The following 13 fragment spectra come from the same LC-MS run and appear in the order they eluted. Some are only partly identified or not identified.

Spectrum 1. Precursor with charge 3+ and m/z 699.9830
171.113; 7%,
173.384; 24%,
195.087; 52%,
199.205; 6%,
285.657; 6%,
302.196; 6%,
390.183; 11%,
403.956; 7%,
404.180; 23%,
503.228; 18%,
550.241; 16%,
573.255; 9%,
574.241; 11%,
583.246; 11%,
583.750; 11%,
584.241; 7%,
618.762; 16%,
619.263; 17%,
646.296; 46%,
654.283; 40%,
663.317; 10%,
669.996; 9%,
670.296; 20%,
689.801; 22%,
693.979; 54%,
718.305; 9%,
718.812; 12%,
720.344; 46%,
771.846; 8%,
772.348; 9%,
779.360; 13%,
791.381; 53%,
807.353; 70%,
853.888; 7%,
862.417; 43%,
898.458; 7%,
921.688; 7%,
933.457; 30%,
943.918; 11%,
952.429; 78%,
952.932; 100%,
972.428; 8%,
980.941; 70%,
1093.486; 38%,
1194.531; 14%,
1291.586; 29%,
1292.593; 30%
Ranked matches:
* HGPTYGGHPTC(cam)AAAGLTNC(cam)R [0.99]
PTMs: carbamidomethylation on C11 and carbamidomethylation on C19
Error: +0.1 ppm
Share of listed intensity explained: 91%
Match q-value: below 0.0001
Ions assigned:
ion	m/z
y4	550.24
y5	663.32
y6	720.34
y7	791.38
y8	862.42
y9	933.46
y10	1093.49
y11	1194.53
y12	1291.59
y12++	646.30
y15++	771.85
y18++	952.43
y19++	980.94
b2	195.09
b7	670.30
b8	807.35
b8++	404.18
b10++	503.23
b11++	583.25
b12++	618.76
b13++	654.28
b14++	689.80
b15++	718.31
y18-NH3++	943.92
y19-NH3++	972.43
b11-H2O++	574.24
a8	779.36
parent-H2O+++	693.98
internal GL	171.11
b11++ isotope	583.75
b12++ isotope	619.26
b15++ isotope	718.81
y15++ isotope	772.35
y18++ isotope	952.93
y12 isotope	1292.59

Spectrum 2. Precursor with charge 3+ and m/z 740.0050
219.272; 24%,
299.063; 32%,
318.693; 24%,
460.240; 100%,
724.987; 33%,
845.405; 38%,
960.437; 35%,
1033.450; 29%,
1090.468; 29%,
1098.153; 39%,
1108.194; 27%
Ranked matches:
* VPVATTGESESAEDGEAQPDTK [0.60]
Ions assigned:
ion	m/z
y4	460.24
y8	845.41
y9	960.44

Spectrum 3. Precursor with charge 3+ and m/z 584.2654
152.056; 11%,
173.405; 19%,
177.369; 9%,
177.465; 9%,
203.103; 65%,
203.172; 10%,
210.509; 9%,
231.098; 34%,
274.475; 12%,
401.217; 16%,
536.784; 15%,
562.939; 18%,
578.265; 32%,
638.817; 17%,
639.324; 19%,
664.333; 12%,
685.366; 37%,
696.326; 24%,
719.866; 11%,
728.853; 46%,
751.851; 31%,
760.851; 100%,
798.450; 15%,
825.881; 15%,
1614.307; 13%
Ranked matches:
* TEEDGM(ox)HHLGGAVPER [0.90]
PTMs: oxidation on M6
Error: +0.2 ppm
Share of listed intensity explained: 80%
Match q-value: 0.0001
Ions assigned:
ion	m/z
y3	401.22
y7	685.37
y8	798.45
y10++	536.78
y12++	638.82
y13++	696.33
y14++	760.85
b2	231.10
y13-CH4SO++	664.33
y14-CH4SO++	728.85
y14-H2O++	751.85
a2	203.10
parent-CH4SO+++	562.94
parent-H2O+++	578.27
y12++ isotope	639.32

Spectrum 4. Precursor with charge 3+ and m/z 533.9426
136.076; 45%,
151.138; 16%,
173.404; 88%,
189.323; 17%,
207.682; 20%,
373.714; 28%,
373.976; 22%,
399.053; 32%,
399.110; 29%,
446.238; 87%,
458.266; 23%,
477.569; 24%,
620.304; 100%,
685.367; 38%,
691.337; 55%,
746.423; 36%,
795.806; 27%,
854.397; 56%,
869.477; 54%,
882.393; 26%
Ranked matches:
* KQFQLTYASSPSSR [0.90]
PTMs: none
Error: +0.4 ppm
Share of listed intensity explained: 49%
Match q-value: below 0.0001
Ions assigned:
ion	m/z
y4	446.24
y6	620.30
y7	691.34
y8	854.40
b6	746.42
b6++	373.71
Y immonium	136.08

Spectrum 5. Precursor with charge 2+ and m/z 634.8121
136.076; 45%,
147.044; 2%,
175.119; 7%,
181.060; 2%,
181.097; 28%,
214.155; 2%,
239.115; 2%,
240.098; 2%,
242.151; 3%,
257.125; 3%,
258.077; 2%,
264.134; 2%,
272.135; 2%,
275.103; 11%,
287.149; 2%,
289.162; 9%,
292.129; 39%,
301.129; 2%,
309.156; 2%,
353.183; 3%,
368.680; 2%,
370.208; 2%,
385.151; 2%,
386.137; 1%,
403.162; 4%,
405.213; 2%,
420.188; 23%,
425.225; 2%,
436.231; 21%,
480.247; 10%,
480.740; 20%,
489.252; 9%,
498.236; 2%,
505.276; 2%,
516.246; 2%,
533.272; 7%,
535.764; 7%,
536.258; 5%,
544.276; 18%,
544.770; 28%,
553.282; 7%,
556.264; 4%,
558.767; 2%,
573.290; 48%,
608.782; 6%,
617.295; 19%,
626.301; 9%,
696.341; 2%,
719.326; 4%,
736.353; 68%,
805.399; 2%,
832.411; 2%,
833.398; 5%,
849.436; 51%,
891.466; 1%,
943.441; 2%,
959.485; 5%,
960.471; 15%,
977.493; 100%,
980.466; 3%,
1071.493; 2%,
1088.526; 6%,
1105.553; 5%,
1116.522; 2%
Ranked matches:
* YQQLYHFNR [0.99]
PTMs: none
Error: -0.1 ppm
Share of listed intensity explained: 82%
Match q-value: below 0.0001
Ions assigned:
ion	m/z
y1	175.12
y2	289.16
y3	436.23
y4	573.29
y4++	287.15
y5	736.35
y5++	368.68
y6	849.44
y6++	425.23
y7	977.49
y7++	489.25
y8	1105.55
y8++	553.28
b2	292.13
b3	420.19
b4	533.27
b5	696.34
b6	833.40
b7	980.47
y2-NH3	272.14
y4-NH3	556.26
y5-NH3	719.33
y6-NH3	832.41
y7-NH3	960.47
y7-NH3++	480.74
y8-NH3	1088.53
y8-NH3++	544.77
b2-NH3	275.10
b3-NH3	403.16
b4-NH3	516.25
a2	264.13
a4	505.28
a6	805.40
parent-NH3++	626.30
internal QL-CO	214.16
internal QL	242.15
internal QQ	257.13
internal YH	301.13
internal QQL	370.21
internal QLY	405.21
Y immonium	136.08

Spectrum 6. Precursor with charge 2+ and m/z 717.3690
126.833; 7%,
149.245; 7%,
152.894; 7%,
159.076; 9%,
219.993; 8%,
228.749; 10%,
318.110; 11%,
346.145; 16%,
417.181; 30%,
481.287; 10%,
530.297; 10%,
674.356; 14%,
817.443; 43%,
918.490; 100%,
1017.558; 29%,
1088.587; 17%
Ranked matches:
* VDMAVTGGAEAAITK [0.90]
PTMs: none
Error: +0.2 ppm
Share of listed intensity explained: 77%
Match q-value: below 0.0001
Ions assigned:
ion	m/z
y9	817.44
y10	918.49
y11	1017.56
y12	1088.59
b3	346.15
b4	417.18
internal TG	159.08
internal DMA	318.11

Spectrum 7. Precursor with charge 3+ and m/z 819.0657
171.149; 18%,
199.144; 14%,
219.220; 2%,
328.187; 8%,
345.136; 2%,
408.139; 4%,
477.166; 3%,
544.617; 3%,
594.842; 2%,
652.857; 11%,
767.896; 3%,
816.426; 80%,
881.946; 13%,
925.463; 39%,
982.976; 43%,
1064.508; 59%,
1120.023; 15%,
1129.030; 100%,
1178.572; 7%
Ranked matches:
* VVEYDSMPTEPDRVDVIYATR [0.90]
PTMs: none
Error: +0.6 ppm
Share of listed intensity explained: 97%
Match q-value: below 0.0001
Ions assigned:
ion	m/z
y11++	652.86
y13++	767.90
y14++	816.43
y15++	881.95
y16++	925.46
y17++	982.98
y18++	1064.51
y19++	1129.03
y20++	1178.57
b2	199.14
b3	328.19
y19-H2O++	1120.02
a2	171.15
internal EYD	408.14

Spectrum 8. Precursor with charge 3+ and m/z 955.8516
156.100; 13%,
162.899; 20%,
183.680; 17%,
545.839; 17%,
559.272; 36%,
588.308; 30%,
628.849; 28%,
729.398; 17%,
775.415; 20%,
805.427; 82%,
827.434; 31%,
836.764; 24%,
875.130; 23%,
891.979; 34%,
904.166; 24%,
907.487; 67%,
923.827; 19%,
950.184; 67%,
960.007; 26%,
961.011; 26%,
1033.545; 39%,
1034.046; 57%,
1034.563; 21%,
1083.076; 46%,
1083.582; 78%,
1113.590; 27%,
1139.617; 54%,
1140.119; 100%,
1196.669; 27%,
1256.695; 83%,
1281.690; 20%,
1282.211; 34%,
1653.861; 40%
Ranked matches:
* VGFGNIIVFHKPANDPTTANIHYLVK [0.90]
PTMs: none
Error: -0.3 ppm
Share of listed intensity explained: 57%
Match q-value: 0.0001
Ions assigned:
ion	m/z
y11	1256.70
y11++	628.85
y15	1653.86
y15++	827.43
y17++	960.01
y18++	1033.55
y19++	1083.08
y20++	1139.62
y23++	1281.69
b6	588.31
b15++	805.43
y18++ isotope	1034.05
y19++ isotope	1083.58
y20++ isotope	1140.12

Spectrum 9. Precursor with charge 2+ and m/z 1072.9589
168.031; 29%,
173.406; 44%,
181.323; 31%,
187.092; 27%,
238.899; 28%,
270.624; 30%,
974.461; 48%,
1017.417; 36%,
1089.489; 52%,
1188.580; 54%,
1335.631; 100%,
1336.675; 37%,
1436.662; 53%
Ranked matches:
* ETDTM(ox)DTFVDSSWYYLR [0.90]
PTMs: oxidation on M5
Error: -0.6 ppm
Share of listed intensity explained: 54%
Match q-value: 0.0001
Ions assigned:
ion	m/z
y7	974.46
y8	1089.49
y9	1188.58
y10	1335.63
y11	1436.66

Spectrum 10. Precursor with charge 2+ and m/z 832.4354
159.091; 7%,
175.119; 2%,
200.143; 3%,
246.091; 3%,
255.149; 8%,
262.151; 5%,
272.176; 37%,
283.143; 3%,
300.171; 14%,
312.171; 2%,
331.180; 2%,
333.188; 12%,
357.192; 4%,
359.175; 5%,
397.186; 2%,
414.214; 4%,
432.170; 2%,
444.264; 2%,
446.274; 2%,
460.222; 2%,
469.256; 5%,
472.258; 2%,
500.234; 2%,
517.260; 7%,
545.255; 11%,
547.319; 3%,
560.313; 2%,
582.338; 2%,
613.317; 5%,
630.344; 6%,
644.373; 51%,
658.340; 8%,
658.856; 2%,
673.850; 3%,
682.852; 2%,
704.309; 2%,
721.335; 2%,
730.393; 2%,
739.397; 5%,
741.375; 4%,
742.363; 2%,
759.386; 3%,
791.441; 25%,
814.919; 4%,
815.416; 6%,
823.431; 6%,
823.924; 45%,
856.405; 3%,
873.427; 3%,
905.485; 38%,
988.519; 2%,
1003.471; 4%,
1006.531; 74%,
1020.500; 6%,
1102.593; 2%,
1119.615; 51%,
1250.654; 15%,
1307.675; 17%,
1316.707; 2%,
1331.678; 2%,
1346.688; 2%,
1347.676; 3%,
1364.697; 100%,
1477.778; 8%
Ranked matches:
* WLGGMLTNFPTIASR [0.99]
PTMs: none
Error: +0.6 ppm
Share of listed intensity explained: 91%
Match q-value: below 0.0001
Ions assigned:
ion	m/z
y1	175.12
y2	262.15
y3	333.19
y4	446.27
y5	547.32
y6	644.37
y7	791.44
y8	905.49
y9	1006.53
y10	1119.62
y10++	560.31
y11	1250.65
y12	1307.68
y13	1364.70
y13++	682.85
y14	1477.78
y14++	739.40
b2	300.17
b3	357.19
b4	414.21
b5	545.26
b6	658.34
b7	759.39
b8	873.43
b9	1020.50
b12	1331.68
y9-H2O	988.52
y10-NH3	1102.59
y13-H2O	1346.69
y13-NH3	1347.68
y13-H2O++	673.85
y14-H2O++	730.39
b7-H2O	741.38
b8-NH3	856.41
b9-NH3	1003.47
a2	272.18
a5	517.26
a6	630.34
parent-H2O++	823.43
parent-NH3++	823.92
internal GGM	246.09
internal LGGM	359.18
internal MLTN	460.22
W immonium	159.09

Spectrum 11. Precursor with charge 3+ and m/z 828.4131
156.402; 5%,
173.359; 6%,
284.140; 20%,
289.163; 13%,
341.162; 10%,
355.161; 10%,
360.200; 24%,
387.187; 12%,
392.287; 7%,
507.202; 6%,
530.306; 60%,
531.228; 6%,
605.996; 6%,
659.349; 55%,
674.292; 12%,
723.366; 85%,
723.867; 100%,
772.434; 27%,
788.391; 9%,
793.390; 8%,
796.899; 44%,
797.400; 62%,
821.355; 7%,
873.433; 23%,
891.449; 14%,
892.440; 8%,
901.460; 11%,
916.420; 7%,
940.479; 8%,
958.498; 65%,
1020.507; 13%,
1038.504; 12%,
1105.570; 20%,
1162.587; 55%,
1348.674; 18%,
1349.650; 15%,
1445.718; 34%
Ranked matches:
* GTIDVEYLFPWGFGELEGIANR [0.99]
PTMs: none
Error: +0.2 ppm
Share of listed intensity explained: 87%
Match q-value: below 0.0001
Ions assigned:
ion	m/z
y2	289.16
y3	360.20
y5	530.31
y6	659.35
y7	772.43
y9	958.50
y10	1105.57
y11	1162.59
y12	1348.67
y13	1445.72
y13++	723.37
y14++	796.90
b4	387.19
b8	891.45
y9-H2O	940.48
y14-NH3++	788.39
b8-H2O	873.43
b9-H2O	1020.51
internal PW	284.14
internal PWG	341.16
internal PWGFGE	674.29
y13++ isotope	723.87
y14++ isotope	797.40

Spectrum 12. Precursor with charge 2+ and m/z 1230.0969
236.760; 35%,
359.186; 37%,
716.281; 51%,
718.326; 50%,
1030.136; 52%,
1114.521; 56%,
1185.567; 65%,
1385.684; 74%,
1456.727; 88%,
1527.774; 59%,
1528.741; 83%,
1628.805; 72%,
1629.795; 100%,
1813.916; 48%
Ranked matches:
* TGVEMEALTAASIAALTIYDMC(cam)K [0.90]
PTMs: carbamidomethylation on C22
Error: -0.1 ppm
Share of listed intensity explained: 65%
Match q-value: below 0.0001
Ions assigned:
ion	m/z
y5	716.28
y9	1114.52
y10	1185.57
y12	1385.68
y13	1456.73
y14	1527.77
y15	1628.81
y15 isotope	1629.80

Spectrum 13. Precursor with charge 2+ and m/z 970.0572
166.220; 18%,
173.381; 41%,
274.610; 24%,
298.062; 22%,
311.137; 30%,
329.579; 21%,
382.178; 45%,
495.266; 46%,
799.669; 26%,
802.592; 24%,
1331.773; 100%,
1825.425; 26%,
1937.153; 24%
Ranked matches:
* YFAIIPALFLAAYPQLK [0.90]
PTMs: none
Error: -1.1 ppm
Share of listed intensity explained: 49%
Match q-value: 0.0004
Ions assigned:
ion	m/z
y12	1331.77
b2	311.14
b3	382.18
b4	495.27

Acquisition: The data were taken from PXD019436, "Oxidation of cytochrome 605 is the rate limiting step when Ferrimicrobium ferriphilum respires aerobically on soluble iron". The sample material stems from Ferrimicrobium acidiphilum DSM 19497. Experimental condition: strain: DSM 19497; material: cells. The protease used was trypsin. How were the spectra acquired? On Orbitrap Fusion, using HCD.